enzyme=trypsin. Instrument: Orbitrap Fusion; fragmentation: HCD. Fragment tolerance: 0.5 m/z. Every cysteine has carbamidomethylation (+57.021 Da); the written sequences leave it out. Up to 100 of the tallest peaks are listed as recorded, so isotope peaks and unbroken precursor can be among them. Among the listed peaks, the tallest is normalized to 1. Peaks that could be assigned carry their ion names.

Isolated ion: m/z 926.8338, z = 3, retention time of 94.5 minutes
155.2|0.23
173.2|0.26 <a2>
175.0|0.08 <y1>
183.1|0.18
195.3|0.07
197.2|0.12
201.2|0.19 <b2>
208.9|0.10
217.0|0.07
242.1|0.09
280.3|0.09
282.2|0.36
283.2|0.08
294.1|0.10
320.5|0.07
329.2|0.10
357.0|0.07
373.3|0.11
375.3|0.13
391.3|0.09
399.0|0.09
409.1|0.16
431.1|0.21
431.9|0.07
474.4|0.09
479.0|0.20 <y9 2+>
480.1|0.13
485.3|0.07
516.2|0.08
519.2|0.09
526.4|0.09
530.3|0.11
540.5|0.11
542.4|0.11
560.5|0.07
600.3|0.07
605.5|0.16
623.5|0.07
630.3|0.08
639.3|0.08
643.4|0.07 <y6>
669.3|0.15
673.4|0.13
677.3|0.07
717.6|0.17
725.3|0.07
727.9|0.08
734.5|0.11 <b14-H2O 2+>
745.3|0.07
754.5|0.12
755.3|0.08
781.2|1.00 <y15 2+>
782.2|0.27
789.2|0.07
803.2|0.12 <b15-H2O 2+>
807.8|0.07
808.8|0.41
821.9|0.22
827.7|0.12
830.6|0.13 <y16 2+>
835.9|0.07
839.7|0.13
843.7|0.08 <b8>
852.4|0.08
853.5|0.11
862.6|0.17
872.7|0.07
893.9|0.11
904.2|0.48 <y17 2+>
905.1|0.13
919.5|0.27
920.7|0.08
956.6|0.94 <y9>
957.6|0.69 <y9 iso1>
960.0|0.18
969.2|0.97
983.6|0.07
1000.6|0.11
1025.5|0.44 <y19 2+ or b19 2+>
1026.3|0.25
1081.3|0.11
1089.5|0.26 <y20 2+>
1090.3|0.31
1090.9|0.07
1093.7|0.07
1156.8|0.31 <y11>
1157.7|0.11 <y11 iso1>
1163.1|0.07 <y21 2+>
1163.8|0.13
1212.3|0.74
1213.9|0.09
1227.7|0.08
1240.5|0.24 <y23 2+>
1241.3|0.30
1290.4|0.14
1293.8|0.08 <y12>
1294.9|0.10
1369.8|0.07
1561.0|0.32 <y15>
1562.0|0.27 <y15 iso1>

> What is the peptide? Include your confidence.
VTVGPFEIEFVPVAHSIPESNAVAIR, confident, 99%

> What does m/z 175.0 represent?
It is y1 at m/z 175.0: the last residue (R), charge 1+.

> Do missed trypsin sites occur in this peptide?
No missed cleavages.